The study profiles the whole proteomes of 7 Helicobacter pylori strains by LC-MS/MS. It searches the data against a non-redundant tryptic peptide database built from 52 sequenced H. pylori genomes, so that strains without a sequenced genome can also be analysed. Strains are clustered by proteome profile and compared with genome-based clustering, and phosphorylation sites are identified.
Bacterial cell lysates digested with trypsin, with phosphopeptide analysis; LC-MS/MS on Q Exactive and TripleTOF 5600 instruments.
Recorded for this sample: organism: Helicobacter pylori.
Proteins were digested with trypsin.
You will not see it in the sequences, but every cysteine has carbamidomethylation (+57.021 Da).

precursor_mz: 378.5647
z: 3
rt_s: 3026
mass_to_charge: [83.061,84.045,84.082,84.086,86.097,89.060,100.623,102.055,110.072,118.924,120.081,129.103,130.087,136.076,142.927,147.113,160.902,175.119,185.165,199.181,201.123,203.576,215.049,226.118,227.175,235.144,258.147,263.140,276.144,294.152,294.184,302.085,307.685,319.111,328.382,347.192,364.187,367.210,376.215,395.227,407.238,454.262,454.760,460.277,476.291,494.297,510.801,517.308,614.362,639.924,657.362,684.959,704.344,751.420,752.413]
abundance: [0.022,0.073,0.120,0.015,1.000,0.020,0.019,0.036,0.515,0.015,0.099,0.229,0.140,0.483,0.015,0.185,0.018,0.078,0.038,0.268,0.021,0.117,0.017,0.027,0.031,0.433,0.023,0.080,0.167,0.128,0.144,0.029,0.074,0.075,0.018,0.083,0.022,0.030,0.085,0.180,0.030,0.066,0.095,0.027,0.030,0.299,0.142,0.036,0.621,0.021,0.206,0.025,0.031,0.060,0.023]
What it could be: {"ILGVHPQTLR": 0.99}
Mods: none
Elemental formula: C51H88N16O13
Precursor error: +0.5 ppm
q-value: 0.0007
Observed mass: 1132.672 Da
Ions assigned:
84.045,Q-NH3 immonium
86.097,L/I immonium
110.072,H immonium
175.119,y1
199.181,a2
226.118,int PQ
227.175,b2
307.685,y5++
367.210,y6-H2O++
376.215,y6++
407.238,int LGVH
454.262,y8++
510.801,y9++
517.308,y4
614.362,y5
751.420,y6